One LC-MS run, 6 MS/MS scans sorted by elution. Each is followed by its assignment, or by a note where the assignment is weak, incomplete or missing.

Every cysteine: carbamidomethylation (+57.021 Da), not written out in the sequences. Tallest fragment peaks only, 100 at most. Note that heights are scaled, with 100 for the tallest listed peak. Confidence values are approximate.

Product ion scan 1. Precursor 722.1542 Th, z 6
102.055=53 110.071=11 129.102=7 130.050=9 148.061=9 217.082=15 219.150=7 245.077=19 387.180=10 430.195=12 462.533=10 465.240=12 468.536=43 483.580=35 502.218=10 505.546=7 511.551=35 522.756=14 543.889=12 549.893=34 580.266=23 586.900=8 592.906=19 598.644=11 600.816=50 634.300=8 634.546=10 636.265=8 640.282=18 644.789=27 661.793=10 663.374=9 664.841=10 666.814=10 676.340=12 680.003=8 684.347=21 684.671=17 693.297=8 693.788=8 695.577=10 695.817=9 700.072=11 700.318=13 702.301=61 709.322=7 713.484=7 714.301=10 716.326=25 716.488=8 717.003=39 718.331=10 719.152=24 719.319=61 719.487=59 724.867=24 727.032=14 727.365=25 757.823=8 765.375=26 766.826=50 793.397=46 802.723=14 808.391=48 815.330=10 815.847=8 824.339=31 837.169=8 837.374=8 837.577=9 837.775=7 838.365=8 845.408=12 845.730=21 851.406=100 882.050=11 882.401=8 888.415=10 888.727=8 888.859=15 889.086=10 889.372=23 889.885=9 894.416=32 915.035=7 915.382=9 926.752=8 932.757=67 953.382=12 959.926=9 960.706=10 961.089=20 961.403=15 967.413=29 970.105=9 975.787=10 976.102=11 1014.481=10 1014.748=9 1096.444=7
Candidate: RPSHGKHEDDEDEDEEEDQPRPDHPPQRPSRPEQQE, fairly high, 90%
Monoisotopic mass: 4326.8783 Da | Bonds covered: 17 of 35
Interpreted peaks: 102.055 is immonium E | 110.071 is immonium H | 130.050 is y1-H2O+ | 148.061 is y1+ | 217.082 is internal-ED-CO | 245.077 is internal-ED | 387.180 is b10+++ | 430.195 is b11+++ | 465.240 is b8++ | 468.536 is b12+++ | 483.580 is y12+++ | 511.551 is b13+++ | 522.756 is b9++ | 549.893 is b14+++ | 580.266 is b10++ | 592.906 is b15+++ | 644.789 is b11++ | 663.374 is b6+ | 676.340 is y11++ | 684.347 is y17+++ | 693.297 is b12-H2O++ | 693.788 is b12-NH3++ | 702.301 is b12++ | 719.152 is precursor-H2O^6 | 719.319 is precursor-NH3^6 | 719.487 is precursor-NH3^6 13C | 724.867 is y12++ | 727.032 is y18+++ | 727.365 is y18+++ 13C | 757.823 is b13-H2O++ | 765.375 is y19+++ | 766.826 is b13++ | 793.397 is y13++ | 808.391 is y20+++ | 815.330 is b14-H2O++ | 824.339 is b14++ | 851.406 is y21+++ | 888.859 is b15++ | 894.416 is y22+++ | 915.035 is b23+++ | 932.757 is y23+++ | 953.382 is b16++

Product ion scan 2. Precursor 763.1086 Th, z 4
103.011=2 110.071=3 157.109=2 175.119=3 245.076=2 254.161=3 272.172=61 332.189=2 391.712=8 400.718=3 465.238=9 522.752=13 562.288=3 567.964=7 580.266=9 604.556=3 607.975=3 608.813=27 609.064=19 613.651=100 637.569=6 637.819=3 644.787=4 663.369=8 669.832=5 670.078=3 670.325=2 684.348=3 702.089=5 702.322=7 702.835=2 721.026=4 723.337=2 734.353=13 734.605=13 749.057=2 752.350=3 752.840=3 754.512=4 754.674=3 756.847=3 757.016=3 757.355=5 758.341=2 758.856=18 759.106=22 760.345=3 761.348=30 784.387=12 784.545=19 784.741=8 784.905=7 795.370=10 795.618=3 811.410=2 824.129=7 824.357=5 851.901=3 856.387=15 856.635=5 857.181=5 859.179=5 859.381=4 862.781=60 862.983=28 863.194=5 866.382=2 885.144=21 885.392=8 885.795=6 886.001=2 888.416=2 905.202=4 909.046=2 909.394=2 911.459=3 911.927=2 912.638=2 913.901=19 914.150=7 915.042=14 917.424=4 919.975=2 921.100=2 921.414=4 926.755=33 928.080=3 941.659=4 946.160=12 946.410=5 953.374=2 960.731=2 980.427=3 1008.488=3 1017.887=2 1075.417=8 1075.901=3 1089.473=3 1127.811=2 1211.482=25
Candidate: DEEEDQPRPDHPPQRPSRPEQQEPR, low, 40%
Interpreted peaks: 110.071 is immonium H | 157.109 is y1-H2O+ | 175.119 is y1+ | 245.076 is b2+ | 254.161 is y2-H2O+ | 272.172 is y2+ | 567.964 is y14+++ | 613.651 is y15+++ | 669.832 is y22++++ | 670.078 is y22++++ 13C | 670.325 is y22++++ 13C2 | 684.348 is y17+++ | 702.089 is y23++++ | 734.353 is y24++++ | 734.605 is y24++++ 13C | 758.856 is precursor-NH3++++ | 759.106 is precursor-NH3++++ 13C | 811.410 is y20+++ | 911.459 is y15-NH3++ | 913.901 is b15++ | 919.975 is y15++ | 926.755 is b23+++ | 1211.482 is b10+

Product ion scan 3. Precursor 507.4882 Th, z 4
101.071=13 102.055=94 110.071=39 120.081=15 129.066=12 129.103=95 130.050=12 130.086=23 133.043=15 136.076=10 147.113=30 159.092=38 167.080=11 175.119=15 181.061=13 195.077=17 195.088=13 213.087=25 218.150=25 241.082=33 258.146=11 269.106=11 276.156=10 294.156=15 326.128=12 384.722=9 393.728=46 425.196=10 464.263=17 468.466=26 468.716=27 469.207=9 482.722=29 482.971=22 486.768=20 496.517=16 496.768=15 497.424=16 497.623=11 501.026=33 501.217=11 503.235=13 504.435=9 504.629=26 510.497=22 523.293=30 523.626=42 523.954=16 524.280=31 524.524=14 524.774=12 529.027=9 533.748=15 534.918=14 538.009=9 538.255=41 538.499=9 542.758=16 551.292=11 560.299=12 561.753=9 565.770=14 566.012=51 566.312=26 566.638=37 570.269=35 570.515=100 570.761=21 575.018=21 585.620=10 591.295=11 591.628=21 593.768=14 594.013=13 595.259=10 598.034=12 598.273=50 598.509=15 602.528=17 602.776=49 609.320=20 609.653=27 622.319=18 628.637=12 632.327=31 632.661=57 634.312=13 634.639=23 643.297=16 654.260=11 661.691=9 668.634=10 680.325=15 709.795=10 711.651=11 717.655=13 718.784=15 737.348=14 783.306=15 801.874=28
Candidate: VGHMPSTKEEGHDFQEAK, fairly high, 85%
Monoisotopic mass: 2025.9214 Da | Bonds covered: 9 of 17
Interpreted peaks: 101.071 is immonium Q | 102.055 is immonium E | 110.071 is immonium H | 120.081 is immonium F | 129.103 is a2+ | 130.086 is y1-NH3+ | 147.113 is y1+ | 218.150 is y2+ | 294.156 is b3+ | 425.196 is b4+ | 468.466 is y16++++ | 468.716 is y16++++ 13C | 469.207 is b13+++ | 482.722 is y17++++ | 482.971 is y17++++ 13C | 503.235 is precursor-NH3++++ | 534.918 is y14+++ | 595.259 is y10++ | 622.319 is y5+ | 643.297 is y17+++ | 737.348 is y6+ | 801.874 is y14++

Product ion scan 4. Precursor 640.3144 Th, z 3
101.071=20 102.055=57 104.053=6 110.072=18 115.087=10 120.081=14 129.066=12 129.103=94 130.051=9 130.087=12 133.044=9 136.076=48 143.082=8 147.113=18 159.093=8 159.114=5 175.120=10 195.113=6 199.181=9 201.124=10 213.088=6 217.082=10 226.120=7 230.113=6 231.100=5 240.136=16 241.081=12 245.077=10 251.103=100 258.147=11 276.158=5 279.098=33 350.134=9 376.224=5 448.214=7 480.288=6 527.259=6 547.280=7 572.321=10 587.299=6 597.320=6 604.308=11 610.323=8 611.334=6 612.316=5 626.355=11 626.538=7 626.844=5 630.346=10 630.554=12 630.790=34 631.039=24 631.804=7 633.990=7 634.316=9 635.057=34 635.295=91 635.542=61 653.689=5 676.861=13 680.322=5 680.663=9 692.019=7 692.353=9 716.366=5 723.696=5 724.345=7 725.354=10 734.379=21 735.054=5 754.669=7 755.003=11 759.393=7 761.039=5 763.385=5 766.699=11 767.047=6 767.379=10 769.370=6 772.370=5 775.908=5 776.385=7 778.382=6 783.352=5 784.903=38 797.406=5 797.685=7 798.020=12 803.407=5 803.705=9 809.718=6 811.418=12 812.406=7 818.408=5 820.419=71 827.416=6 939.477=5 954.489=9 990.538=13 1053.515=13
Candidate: DYATDAAQKTKDYATQK selected as M+1, high, 99%
Monoisotopic mass: 1916.9116 Da | Bonds covered: 9 of 16
Interpreted peaks: 101.071 is immonium Q | 129.103 is y1-H2O+ | 130.087 is y1-NH3+ | 136.076 is immonium Y | 147.113 is y1+ | 251.103 is a2+ | 258.147 is y2-NH3+ | 279.098 is b2+ | 350.134 is b3+ | 376.224 is y3+ | 547.280 is y15+++ | 597.320 is y10-NH3++ | 610.323 is y5+ | 676.861 is y12++ | 725.354 is y6+ | 734.379 is y13++ | 775.908 is y14-H2O++ | 776.385 is y14-NH3++ | 784.903 is y14++ | 811.418 is y15-H2O++ | 820.419 is y15++ | 954.489 is y8+

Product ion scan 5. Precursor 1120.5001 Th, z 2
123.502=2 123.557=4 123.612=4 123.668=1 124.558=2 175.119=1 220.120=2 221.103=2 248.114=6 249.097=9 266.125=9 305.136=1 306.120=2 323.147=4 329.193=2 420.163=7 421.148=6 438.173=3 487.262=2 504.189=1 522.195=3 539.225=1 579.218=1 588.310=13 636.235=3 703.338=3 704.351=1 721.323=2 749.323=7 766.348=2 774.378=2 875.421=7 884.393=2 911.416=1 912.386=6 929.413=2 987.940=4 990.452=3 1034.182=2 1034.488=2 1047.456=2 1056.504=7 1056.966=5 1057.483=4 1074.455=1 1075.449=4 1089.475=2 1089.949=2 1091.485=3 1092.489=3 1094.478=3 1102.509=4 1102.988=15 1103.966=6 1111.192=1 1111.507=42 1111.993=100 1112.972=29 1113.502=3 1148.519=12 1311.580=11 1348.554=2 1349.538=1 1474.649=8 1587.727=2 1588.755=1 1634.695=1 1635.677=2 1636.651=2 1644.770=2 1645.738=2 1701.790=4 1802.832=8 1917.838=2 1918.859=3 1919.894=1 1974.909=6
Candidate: QHGN[+0.9840]TGGLYYGTDTADTGTGPR, high, 99%
Monoisotopic mass: 2238.9778 Da | Bonds covered: 18 of 21
Interpreted peaks: 175.119 is y1+ | 248.114 is b2-H2O+ | 249.097 is b2-NH3+ | 266.125 is b2+ | 305.136 is b3-H2O+ | 306.120 is b3-NH3+ | 323.147 is b3+ | 329.193 is y3+ | 420.163 is b4-H2O+ | 421.148 is b4-NH3+ | 438.173 is b4+ | 487.262 is y5+ | 522.195 is b5-NH3+ | 539.225 is b5+ | 579.218 is b6-NH3+ | 588.310 is y6+ | 636.235 is b7-NH3+ | 703.338 is y7+ | 749.323 is b8-NH3+ | 766.348 is b8+ | 774.378 is y8+ | 875.421 is y9+ | 912.386 is b9-NH3+ | 929.413 is b9+ | 987.940 is y20++ | 990.452 is y10+ | 1047.456 is y21-H2O++ | 1074.455 is b10-H2O+ | 1075.449 is b10-NH3+ | 1091.485 is y11+ | 1092.489 is b10+ | 1111.993 is precursor-NH3++ | 1148.519 is y12+ | 1311.580 is y13+ | 1348.554 is b13-NH3+ | 1474.649 is y14+ | 1587.727 is y15+ | 1644.770 is y16+ | 1701.790 is y17+ | 1802.832 is y18+ | 1917.838 is y19+

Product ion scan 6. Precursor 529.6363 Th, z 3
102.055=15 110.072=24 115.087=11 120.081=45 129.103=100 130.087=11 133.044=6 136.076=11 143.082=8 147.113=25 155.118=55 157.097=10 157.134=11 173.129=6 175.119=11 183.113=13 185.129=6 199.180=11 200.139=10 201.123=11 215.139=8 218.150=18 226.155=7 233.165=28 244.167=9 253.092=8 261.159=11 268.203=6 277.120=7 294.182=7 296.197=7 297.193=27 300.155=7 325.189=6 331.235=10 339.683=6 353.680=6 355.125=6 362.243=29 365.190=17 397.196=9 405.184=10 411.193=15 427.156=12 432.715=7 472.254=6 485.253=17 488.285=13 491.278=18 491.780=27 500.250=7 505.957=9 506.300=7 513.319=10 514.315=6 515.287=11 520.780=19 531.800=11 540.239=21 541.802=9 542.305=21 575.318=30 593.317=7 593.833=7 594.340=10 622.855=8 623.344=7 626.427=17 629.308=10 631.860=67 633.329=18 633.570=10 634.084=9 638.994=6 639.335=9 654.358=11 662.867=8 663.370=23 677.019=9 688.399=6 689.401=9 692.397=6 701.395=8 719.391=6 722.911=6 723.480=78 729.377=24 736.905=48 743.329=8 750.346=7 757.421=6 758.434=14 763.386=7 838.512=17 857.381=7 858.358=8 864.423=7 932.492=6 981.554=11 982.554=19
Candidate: AAS[-18.0106]ILSSHDPPVVLAK, fairly high, 90%
Monoisotopic mass: 1585.8828 Da | Bonds covered: 13 of 15
Interpreted peaks: 110.072 is immonium H | 115.087 is a2+ | 129.103 is y1-H2O+ | 130.087 is y1-NH3+ | 143.082 is b2+ | 147.113 is y1+ | 200.139 is y2-H2O+ | 201.123 is y2-NH3+ | 218.150 is y2+ | 294.182 is internal-PPV | 296.197 is internal-S[-18.0106]IL | 297.193 is a4+ | 325.189 is b4+ | 331.235 is y3+ | 362.243 is y7++ | 427.156 is internal-SSHD | 432.715 is b9++ | 488.285 is y9++ | 505.957 is y15+++ | 531.800 is y10++ | 575.318 is y11++ | 622.855 is y12-H2O++ | 623.344 is y12-NH3++ | 626.427 is y6+ | 631.860 is y12++ | 688.399 is y13++ | 722.911 is y14++ | 723.480 is y7+ | 758.434 is y15++ | 838.512 is y8+ | 864.423 is b9+

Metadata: The sample: material: tempeh; extract: SDS lysate, S-Trap tryptic peptides. The proteins had been digested by trypsin. Mass spectrometer: Orbitrap Exploris 480. Fragmentation method: HCD.